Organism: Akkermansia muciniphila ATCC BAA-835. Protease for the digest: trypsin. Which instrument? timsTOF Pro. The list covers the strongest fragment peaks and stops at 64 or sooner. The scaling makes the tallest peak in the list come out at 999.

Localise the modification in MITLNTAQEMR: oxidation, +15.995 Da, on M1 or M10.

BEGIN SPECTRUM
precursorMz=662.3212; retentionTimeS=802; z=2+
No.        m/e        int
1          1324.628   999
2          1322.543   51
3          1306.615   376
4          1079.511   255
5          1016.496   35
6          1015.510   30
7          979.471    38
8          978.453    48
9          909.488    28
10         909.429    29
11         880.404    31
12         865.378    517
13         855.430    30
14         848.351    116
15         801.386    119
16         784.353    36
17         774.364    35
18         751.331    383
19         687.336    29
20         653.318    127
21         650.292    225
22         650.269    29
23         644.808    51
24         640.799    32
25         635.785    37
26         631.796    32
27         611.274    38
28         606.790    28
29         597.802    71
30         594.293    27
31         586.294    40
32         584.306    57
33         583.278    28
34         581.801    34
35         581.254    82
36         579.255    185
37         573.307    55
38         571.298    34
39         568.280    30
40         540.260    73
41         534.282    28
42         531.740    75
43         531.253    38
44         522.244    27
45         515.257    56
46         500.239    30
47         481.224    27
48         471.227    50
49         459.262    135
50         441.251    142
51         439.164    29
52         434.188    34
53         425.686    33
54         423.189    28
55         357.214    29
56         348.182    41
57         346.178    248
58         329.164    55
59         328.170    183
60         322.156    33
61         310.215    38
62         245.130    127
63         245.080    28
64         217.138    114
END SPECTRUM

y6 at 751.331, y7 at 865.378 and y9 at 1079.511 can be matched with the modification on M10, but not with it on M1. The position is M10, as in MITLNTAQEM(+15.99)R.

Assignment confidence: confident
Ion assignments:
217.138,a2
245.130,b2
322.156,y2
328.170,b3-H2O
346.178,b3
441.251,b4-H2O
459.262,b4
481.224,y8-NH3++
515.257,y4-CH4SO
531.253,y9-H2O++
531.740,y9-NH3++
540.260,y9++
573.307,b5
579.255,y4
586.294,y5-CH4SO
650.292,y5
653.318,prec-H2O++
687.336,y6-CH4SO
751.331,y6
801.386,y7-CH4SO
848.351,y7-NH3
855.430,b8-H2O
865.378,y7
978.453,y8
1015.510,y9-CH4SO
1079.511,y9